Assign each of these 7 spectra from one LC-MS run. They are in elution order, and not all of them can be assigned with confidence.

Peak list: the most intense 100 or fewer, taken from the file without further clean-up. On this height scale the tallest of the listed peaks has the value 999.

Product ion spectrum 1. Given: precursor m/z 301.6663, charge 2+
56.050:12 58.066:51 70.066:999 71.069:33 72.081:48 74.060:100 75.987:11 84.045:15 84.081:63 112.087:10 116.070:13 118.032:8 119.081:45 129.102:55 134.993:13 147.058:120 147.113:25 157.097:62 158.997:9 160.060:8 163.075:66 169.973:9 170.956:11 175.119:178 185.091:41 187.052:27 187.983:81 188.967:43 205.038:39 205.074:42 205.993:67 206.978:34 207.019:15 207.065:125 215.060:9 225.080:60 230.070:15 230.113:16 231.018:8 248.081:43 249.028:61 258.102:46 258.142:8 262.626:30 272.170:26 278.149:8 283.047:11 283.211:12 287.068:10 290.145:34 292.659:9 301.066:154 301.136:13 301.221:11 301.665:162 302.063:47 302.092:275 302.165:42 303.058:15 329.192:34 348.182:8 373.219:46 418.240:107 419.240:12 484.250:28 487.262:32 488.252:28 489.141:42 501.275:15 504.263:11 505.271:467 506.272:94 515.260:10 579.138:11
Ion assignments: none
Sequences that fit: no peptide assigned
Measured neutral mass: 601.318 Da

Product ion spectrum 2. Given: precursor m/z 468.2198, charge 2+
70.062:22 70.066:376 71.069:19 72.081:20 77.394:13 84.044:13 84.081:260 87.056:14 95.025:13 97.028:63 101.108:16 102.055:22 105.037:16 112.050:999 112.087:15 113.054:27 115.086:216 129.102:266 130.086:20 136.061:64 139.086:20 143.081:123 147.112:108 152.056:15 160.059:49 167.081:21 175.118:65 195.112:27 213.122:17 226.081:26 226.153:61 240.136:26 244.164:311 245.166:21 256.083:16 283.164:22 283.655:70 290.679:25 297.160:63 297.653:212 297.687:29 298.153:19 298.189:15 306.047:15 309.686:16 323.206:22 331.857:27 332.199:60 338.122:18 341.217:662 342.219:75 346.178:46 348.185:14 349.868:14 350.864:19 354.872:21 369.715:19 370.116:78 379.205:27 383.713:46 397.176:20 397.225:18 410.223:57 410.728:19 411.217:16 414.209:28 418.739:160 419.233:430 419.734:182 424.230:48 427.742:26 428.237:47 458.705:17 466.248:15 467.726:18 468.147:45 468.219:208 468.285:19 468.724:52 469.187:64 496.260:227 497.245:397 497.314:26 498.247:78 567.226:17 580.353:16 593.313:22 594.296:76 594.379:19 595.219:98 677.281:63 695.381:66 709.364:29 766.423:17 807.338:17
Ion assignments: none
Sequences that fit: unknown
Measured neutral mass: 934.425 Da

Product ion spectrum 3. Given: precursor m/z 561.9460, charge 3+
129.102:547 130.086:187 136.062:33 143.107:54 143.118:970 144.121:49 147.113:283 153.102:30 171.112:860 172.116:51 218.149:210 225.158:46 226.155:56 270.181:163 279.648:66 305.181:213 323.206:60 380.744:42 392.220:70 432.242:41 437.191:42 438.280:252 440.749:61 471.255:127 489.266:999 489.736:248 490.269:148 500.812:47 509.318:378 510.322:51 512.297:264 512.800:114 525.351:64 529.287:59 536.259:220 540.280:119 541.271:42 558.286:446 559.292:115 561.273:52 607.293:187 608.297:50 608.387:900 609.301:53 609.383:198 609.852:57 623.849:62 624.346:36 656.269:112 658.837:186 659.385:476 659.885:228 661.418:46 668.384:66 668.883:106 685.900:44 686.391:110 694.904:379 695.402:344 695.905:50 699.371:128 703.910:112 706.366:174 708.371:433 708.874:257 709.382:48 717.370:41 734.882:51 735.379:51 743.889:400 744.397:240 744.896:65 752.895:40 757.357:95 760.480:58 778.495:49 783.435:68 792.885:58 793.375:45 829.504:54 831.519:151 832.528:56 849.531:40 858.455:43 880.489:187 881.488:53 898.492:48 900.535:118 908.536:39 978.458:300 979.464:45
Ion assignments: 489.27 y5; 143.12 a2; 608.39 b6-H3PO4; 171.11 b2; 129.10 y1-H2O; 558.29 y6-H3PO4; 708.37 y13-H3PO4^2; 743.89 y14-H3PO4^2; 978.46 y9; 147.11 y1; 708.87 y13-H3PO4^2 isotope; 489.74 y9^2; 744.40 y14-H3PO4^2 isotope; 536.26 int. VVRT[Phospho]; 305.18 y3; 218.15 y2; 130.09 y1-NH3; 880.49 y9-H3PO4; 658.84 y12-H3PO4^2; 706.37 b6; 270.18 b3; 490.27 y5 isotope; 471.26 y5-H2O; 559.29 y6-H3PO4 isotope; 656.27 y6; 686.39 y7-H3PO4; 757.36 y13^2; 392.22 y4; 783.44 y8-H3PO4; 279.65 y6-H3PO4^2; 744.90 y14-H3PO4^2 2nd isotope; 525.35 b5; 440.75 y9-H3PO4^2; 323.21 int. PPK; 529.29 precursor-H3PO4^3; 792.89 y14^2; 226.16 int. PK; 609.30 y11-H3PO4^2; 881.49 y9-H3PO4 isotope; 172.12 b2 isotope; 144.12 a2 isotope; 709.38 y13-H3PO4^2 2nd isotope; 979.46 y9 isotope; 437.19 int. VRT[Phospho]; 153.10 b2-H2O
Sequences that fit:
#1 VAVVRT[Phospho]PPKS[Phospho]PSSAK: very likely
#2 VAVVRT[Phospho]PPKSPS[Phospho]SAK: long shot
Molecular formula: C67H120N20O26P2
Backbone bonds with an ion: 11 of 14
Measured neutral mass: 1682.816 Da

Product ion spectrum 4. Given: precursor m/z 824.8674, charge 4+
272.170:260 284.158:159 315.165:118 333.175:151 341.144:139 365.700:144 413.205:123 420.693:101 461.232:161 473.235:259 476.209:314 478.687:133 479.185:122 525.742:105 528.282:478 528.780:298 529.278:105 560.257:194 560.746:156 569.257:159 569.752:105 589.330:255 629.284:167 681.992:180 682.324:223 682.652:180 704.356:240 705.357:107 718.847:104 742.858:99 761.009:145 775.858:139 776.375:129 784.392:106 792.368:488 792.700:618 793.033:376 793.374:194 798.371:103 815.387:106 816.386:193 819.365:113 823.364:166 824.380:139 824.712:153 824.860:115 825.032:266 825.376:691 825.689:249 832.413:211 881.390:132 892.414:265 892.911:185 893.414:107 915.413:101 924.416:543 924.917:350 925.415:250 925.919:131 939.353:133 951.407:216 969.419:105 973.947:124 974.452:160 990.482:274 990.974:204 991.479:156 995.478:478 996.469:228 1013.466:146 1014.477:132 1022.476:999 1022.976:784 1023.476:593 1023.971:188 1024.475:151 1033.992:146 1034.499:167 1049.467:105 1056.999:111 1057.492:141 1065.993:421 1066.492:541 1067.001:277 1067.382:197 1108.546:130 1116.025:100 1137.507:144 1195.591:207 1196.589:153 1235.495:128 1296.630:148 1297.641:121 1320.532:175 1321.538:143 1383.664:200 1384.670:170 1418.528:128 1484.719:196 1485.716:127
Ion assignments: 1022.48 y18^2; 1022.98 y18^2 isotope; 1023.48 y18^2 2nd isotope; 924.42 y16^2; 1066.49 y19^2 isotope; 995.48 y8; 1065.99 y19^2; 924.92 y16^2 isotope; 1067.00 y19^2 2nd isotope; 990.48 y18-CH4SO^2; 892.41 y16-CH4SO^2; 473.24 b4; 589.33 y5; 925.42 y16^2 2nd isotope; 704.36 y6; 682.32 y18^3 isotope; 832.41 y7; 1195.59 y10; 1383.66 y12; 1067.38 b9; 1484.72 y13; 560.26 b5; 816.39 y14^2; 1023.97 y18^2 3rd isotope; 892.91 y16-CH4SO^2 isotope; 681.99 y18^3; 1384.67 y12 isotope; 1034.50 y19-CH4SO^2 isotope; 629.28 b6-H3PO4; 461.23 y4; 974.45 y17^2 isotope; 284.16 int. VSP; 1196.59 y10 isotope; 333.18 y3; 1296.63 y11; 1033.99 y19-CH4SO^2; 1013.47 y18-H2O^2; 1057.49 y19-H2O^2 isotope; 341.14 int. PDQ; 939.35 b8; 925.92 y16^2 3rd isotope; 1108.55 y9; 1235.50 b11-H2O; 1485.72 y13 isotope; 973.95 y17^2; 413.21 int. PVSE; 1297.64 y11 isotope; 315.17 y3-H2O; 824.86 precursor^4; 1057.00 y19-H2O^2; 705.36 y6 isotope; 893.41 y16-CH4SO^2 2nd isotope; 815.39 y7-NH3; 969.42 b9-H3PO4; 915.41 y16-H2O^2; 742.86 y13^2
Sequences that fit:
#1 SEKQSS[Phospho]PDQVSPVSEM[Oxidation]TSTSLYQDKQEGK: very likely
#2 SEKQS[Phospho]SPDQVSPVSEM[Oxidation]TSTSLYQDKQEGK: long shot
Molecular formula: C132H215N36O58PS
Backbone bonds with an ion: 20 of 28
Measured neutral mass: 3295.440 Da

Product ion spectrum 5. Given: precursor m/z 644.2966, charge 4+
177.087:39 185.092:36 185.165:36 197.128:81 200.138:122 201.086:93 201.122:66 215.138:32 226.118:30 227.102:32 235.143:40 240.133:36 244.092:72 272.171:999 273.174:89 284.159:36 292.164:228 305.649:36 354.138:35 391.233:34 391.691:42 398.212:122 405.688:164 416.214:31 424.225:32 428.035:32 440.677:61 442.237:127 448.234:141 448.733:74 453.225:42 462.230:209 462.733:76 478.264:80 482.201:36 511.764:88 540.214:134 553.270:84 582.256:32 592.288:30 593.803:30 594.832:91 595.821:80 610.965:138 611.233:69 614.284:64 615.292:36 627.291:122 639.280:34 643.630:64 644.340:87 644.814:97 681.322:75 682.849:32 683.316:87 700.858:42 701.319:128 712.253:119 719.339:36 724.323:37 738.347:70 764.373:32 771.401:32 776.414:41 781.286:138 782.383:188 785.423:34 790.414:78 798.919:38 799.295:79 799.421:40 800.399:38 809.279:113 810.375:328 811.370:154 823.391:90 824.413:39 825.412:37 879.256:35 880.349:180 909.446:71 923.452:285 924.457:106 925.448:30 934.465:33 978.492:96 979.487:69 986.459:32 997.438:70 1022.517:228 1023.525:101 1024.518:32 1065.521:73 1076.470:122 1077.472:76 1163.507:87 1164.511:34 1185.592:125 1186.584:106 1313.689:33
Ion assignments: 272.17 y2; 810.38 b8; 923.45 b9; 292.16 int. YK; 1022.52 b10; 462.23 b9^2; 880.35 y8-H3PO4; 405.69 b8^2; 781.29 y7-H3PO4; 540.21 y4; 442.24 y4-H3PO4; 1185.59 b11; 1076.47 y10-H3PO4; 200.14 b2; 712.25 y6; 924.46 b9 isotope; 1023.53 b10 isotope; 201.09 int. AE; 273.17 y2 isotope; 511.76 b10^2; 1163.51 y11-H3PO4; 553.27 b5; 197.13 int. PV; 478.26 int. VYKS; 790.41 b15-NH3^2; 462.73 b9^2 isotope; 1077.47 y10-H3PO4 isotope; 681.32 b7; 614.28 y6-H3PO4; 440.68 y8-H3PO4^2; 700.86 b13^2; 453.23 b9-H2O^2; 799.42 b15^2 isotope; 798.92 b15^2; 284.16 b3-NH3; 305.65 b6^2; 615.29 y6-H3PO4 isotope; 185.09 b5^3; 354.14 int. TDH; 879.26 y7; 391.23 int. VYK; 1164.51 y11-H3PO4 isotope; 1313.69 b12; 582.26 y11-H3PO4^2; 416.21 b4; 592.29 b6-H2O
Sequences that fit:
#1 AKTDHGAEIVYKSPVVS[Phospho]GDTS[Phospho]PR: likely
#2 AKTDHGAEIVYKS[Phospho]PVVSGDTS[Phospho]PR: long shot
Measured neutral mass: 2573.157 Da

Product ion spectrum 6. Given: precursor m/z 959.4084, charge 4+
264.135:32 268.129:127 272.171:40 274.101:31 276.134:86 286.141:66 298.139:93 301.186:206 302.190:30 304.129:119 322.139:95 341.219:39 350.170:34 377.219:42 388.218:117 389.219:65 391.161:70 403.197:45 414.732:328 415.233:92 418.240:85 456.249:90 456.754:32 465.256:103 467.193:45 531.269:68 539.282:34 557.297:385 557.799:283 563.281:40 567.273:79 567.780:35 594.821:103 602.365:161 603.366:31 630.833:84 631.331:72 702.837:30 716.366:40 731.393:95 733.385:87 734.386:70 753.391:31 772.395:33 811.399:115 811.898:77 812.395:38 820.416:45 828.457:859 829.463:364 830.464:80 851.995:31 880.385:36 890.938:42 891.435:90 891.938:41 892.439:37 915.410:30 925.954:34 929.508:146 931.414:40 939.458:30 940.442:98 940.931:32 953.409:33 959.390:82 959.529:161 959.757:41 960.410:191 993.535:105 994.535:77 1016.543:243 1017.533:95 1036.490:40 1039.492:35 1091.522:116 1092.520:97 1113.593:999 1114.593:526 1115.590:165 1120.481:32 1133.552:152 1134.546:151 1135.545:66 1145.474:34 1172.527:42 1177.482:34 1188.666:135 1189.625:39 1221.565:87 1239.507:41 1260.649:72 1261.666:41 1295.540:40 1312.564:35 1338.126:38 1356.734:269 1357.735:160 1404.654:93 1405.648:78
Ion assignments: 1113.59 y10; 828.46 y7; 1114.59 y10 isotope; 557.30 y10^2; 829.46 y7 isotope; 414.73 y7^2; 557.80 y10^2 isotope; 1016.54 y9; 1115.59 y10 2nd isotope; 602.37 y5; 929.51 y8; 268.13 int. PST-H2O; 465.26 y8^2; 940.44 y17^2; 298.14 int. PEA; 415.23 y7^2 isotope; 456.25 y8-H2O^2; 276.13 b3; 418.24 y3; 630.83 y11^2; 830.46 y7 2nd isotope; 1260.65 y11; 631.33 y11^2 isotope; 391.16 b4; 286.14 int. PST; 931.41 b9-H2O; 716.37 y13-NH3^2; 456.75 y8-H2O^2 isotope; 274.10 int. ADS; 603.37 y5 isotope
Sequences that fit:
#1 GFADSLEQTNHEKDSES[Phospho]SNDDTSFPSTPEAIKDR: long shot
#2 GFADSLEQTNHEKDS[Phospho]ESSNDDTSFPSTPEAIKDR: long shot
#3 GFADSLEQT[Phospho]NHEKDSESSNDDTSFPSTPEAIKDR: long shot
#4 GFADSLEQTNHEKDSESS[Phospho]NDDTSFPSTPEAIKDR: long shot
Measured neutral mass: 3833.604 Da

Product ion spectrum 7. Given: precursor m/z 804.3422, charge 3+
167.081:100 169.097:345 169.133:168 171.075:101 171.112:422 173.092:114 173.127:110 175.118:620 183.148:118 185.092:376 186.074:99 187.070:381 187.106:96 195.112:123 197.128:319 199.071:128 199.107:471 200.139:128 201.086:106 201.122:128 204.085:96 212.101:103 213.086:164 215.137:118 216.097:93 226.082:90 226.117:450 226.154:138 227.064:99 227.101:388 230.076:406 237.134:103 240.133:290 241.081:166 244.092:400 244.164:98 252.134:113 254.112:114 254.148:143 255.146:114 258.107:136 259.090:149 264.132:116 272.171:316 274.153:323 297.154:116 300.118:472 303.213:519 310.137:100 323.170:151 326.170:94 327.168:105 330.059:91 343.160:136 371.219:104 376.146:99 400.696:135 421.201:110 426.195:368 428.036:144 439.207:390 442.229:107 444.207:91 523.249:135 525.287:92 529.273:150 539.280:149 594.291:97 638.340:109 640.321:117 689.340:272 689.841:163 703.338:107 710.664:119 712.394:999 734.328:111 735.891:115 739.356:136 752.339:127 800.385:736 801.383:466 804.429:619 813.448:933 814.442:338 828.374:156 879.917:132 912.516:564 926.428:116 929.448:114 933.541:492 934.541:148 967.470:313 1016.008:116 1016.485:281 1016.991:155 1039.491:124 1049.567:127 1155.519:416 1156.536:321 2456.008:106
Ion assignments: none
Sequences that fit: no confident match
Measured neutral mass: 2410.005 Da

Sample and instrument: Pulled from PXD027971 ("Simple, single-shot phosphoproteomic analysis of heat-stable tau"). Species listed for the study: Macaca mulatta and Rattus norvegicus. Conditions of this sample: material: dorsolateral prefrontal cortex; time: 7 years of age; age group: young; extract: heat-stable fraction, TiO2 phosphopeptide enrichment. The proteins had been digested by trypsin. MS/MS acquired on Q Exactive.